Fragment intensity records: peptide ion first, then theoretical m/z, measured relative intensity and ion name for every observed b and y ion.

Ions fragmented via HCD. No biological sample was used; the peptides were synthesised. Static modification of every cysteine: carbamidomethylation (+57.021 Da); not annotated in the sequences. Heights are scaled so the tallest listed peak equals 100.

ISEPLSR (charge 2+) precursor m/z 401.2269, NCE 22
175.119	2	y1
201.123	25	b2
236.648	9	y4++
262.151	8	y2
301.169	2	y5++
330.166	3	b3
344.685	1	y6++
375.235	3	y3
472.288	96	y4
601.330	54	y5
688.362	100	y6

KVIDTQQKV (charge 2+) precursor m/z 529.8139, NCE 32
228.171	18	b2
246.181	28	y2
341.255	18	b3
374.240	10	y3
456.282	16	b4
502.298	4	y4
557.329	8	b5
603.346	30	y5
685.388	20	b6
718.373	32	y6
813.446	34	b7
831.457	100	y7
930.525	42	y8
941.541	4	b8

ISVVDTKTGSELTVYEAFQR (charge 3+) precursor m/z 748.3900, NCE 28
175.119	9	y1
201.123	19	b2
300.192	9	b3
303.178	4	y2
399.260	6	b4
407.198	9	y6++
450.246	13	y3
451.253	4	b9++
456.732	3	y7++
514.287	4	b5
521.283	28	y4
559.290	6	b11++
615.335	3	b6
615.832	4	b12++
650.326	39	y5
666.356	10	b13++
743.430	1	b7
813.389	100	y6
814.918	3	y14++
844.477	1	b8
865.441	13	y15++
912.457	31	y7
922.955	19	y16++
972.489	23	y17++
988.531	1	b10
1013.505	32	y8
1022.023	14	y18++
1065.539	18	y19++
1117.573	11	b11
1126.589	5	y9
1230.658	5	b12
1331.705	5	b13
1399.685	2	y12
1430.774	3	b14
1500.733	4	y13

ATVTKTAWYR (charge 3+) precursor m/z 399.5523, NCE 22
173.092	21	b2
175.119	2	y1
338.182	4	y2
412.724	15	y6++
463.248	46	y7++
512.782	100	y8++
524.262	8	y3
563.306	34	y9++
595.299	8	y4
696.346	21	y5
824.441	7	y6
925.489	3	y7

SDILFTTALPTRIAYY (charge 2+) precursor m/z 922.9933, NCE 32
182.081	4	y1
203.066	5	b2
316.150	67	b3
345.145	17	y2
429.234	24	b4
534.298	2	y9++
576.303	9	b5
677.350	3	b6
685.367	5	y5
778.398	1	b7
786.414	2	y6
849.435	5	b8
883.467	100	y7
962.519	2	b9
996.551	33	y8
1067.588	27	y9
1168.636	27	y10
1269.684	41	y11
1316.721	3	b12
1416.752	25	y12
1429.805	3	b13
1500.842	9	b14
1529.836	4	y13

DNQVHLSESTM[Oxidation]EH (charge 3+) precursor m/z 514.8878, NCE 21
156.077	22	y1
230.077	42	b2
267.105	11	y4++
285.119	4	y2
310.621	25	y5++
354.177	4	b6++
358.136	19	b3
375.142	4	y6++
397.693	9	b7++
418.658	5	y7++
432.155	18	y3
457.204	7	b4
462.215	17	b8++
475.200	10	y8++
505.731	18	b9++
533.202	29	y4
543.730	53	y9++
593.264	96	y10++
594.263	23	b5
620.234	60	y5
657.293	100	y11++
707.347	6	b6
714.315	8	y12++
749.277	18	y6
794.379	5	b7
836.309	15	y7
923.422	5	b8
949.393	5	y8

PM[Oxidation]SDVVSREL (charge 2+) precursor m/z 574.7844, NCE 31
132.102	2	y1
245.095	37	b2
332.127	5	b3
447.154	9	b4
504.278	21	y4
509.237	4	b9++
546.223	4	b5
603.346	27	y5
702.414	27	y6
817.441	20	y7
904.473	100	y8
1051.509	22	y9

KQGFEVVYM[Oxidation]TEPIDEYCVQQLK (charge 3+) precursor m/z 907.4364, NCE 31
147.113	12	y1
257.161	3	b2
260.197	13	y2
314.182	1	b3
345.184	1	b6++
388.255	15	y3
394.719	4	b7++
461.251	6	b4
469.742	2	y7++
476.250	6	b8++
516.314	31	y4
549.768	7	b9++
590.293	22	b5
591.777	6	y9++
600.292	5	b10++
615.382	22	y5
648.319	1	y10++
664.813	2	b11++
689.362	49	b6
696.845	42	y11++
713.340	2	b12++
775.413	42	y6
788.430	100	b7
938.476	34	y7
951.493	49	b8
1067.519	24	y8
1098.529	11	b9
1182.546	69	y9
1199.577	7	b10
1295.630	13	y10
1328.619	27	b11
1392.683	98	y11
1521.725	4	y12
1538.756	1	b13
1622.773	4	y13

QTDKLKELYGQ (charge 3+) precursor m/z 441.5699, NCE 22
147.076	97	y1
204.098	71	y2
230.114	6	b2
345.140	2	b3
367.161	15	y3
422.232	5	b7++
473.235	3	b4
478.774	11	b8++
480.245	3	y4
489.785	5	y8++
547.298	14	y9++
560.306	26	b9++
586.320	9	b5
588.817	100	b10++
597.822	52	y10++
609.288	3	y5
737.383	6	y6
850.467	3	y7

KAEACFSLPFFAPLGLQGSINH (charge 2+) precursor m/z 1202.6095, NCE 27
156.077	16	y1
270.120	17	y2
329.182	4	b3
383.204	6	y3
400.219	4	b4
470.236	4	y4
527.257	15	y5
560.250	6	b5
655.316	7	y6
707.318	12	b6
768.400	3	y7
794.350	11	b7
825.421	15	y8
907.434	100	b8
1035.558	64	y10
1106.595	26	y11
1138.562	6	y21++
1151.555	9	b10
1253.664	5	y12
1298.624	11	b11
1369.661	22	b12
1497.785	29	y14

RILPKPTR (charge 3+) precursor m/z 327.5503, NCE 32
175.119	41	y1
187.113	11	y3++
270.192	40	b2
276.167	17	y2
373.219	100	y3
383.277	91	b3
480.329	2	b4
501.314	6	y4
598.367	6	y5
608.424	4	b5

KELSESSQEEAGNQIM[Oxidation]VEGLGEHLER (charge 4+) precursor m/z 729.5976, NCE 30
175.119	39	y1
258.145	14	b2
304.162	21	y2
337.671	4	b6++
370.688	6	y6++
371.229	36	b3
381.187	3	b7++
417.246	23	y3
445.217	5	b8++
455.741	21	y8++
458.261	14	b4
466.906	3	y12+++
509.738	30	b9++
520.262	26	y9++
554.305	40	y4
566.614	3	y15+++
569.796	35	y10++
574.259	25	b10++
587.304	52	b5
590.293	4	y16+++
609.778	11	b11++
633.307	4	y17+++
643.314	84	y11++
674.336	47	b6
683.347	18	y5
695.310	6	b13++
699.856	75	y12++
740.369	86	y6
759.339	21	b14++
761.368	45	b7
763.885	16	y13++
815.881	5	b15++
820.907	26	y14++
849.417	89	y15++
853.453	38	y7
871.410	17	b24+++
884.936	73	y16++
889.426	75	b8
910.474	100	y8
949.457	25	y17++
1013.979	19	y18++
1018.469	62	b9
1039.517	78	y9
1138.585	53	y10
1147.511	30	b10
1218.548	20	b11
1275.570	7	b12
1285.620	29	y11

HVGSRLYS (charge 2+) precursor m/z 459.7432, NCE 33
237.135	26	b2
269.113	1	y2
269.148	3	b5++
325.690	2	b6++
407.222	2	b7++
538.298	1	y4
625.330	2	y5
682.352	100	y6
781.420	64	y7

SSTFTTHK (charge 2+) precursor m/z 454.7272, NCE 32
147.113	32	y1
175.071	46	b2
276.119	4	b3
284.172	53	y2
317.171	5	y5++
367.695	30	y6++
385.219	26	y3
411.211	18	y7++
486.267	89	y4
633.336	100	y5
734.383	89	y6
821.415	17	y7